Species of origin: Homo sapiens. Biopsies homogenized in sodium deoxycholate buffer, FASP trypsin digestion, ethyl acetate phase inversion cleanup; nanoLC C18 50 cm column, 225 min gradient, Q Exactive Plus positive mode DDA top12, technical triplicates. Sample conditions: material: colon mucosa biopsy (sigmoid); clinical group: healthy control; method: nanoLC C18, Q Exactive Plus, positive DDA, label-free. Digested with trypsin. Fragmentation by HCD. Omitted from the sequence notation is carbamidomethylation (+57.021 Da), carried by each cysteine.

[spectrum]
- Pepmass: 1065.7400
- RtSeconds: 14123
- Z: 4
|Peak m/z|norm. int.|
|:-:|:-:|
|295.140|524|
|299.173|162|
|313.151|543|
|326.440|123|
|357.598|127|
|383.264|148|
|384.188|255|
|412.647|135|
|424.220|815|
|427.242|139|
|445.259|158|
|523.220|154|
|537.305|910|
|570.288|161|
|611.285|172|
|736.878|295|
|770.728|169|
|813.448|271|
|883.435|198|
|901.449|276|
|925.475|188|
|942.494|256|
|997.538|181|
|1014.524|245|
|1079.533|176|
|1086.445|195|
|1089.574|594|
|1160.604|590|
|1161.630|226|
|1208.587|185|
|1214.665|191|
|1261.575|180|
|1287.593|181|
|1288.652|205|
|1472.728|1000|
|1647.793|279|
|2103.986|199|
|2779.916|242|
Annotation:
  424.220 y3+
  537.305 y4+
  813.448 y6+
  942.494 y7+
  1089.574 y8+
  1160.604 y9+
  1288.652 y10+
  1472.728 y12+
  736.878 y12++
  901.449 b8+
  1014.524 b9+
  925.475 y7-NH3+
  427.242 b4-H2O+
  883.435 b8-H2O+
  295.140 int PSQ-H2O
  313.151 int PSQ
  384.188 int PSQA
Peptide call: MLSLAEQQLVDCAQDFNN(+0.98)HGCQGGLPSQAFEYILYNK, very weak; MLSLAEQQLVDCAQDFN(+0.98)NHGCQGGLPSQAFEYILYNK, very weak; MLSLAEQQLVDCAQ(+0.98)DFNNHGCQGGLPSQAFEYILYNK, very weak; MLSLAEQQLVDCAQDFNNHGCQ(+0.98)GGLPSQAFEYILYNK, very weak
Same sequence; the site is what is uncertain.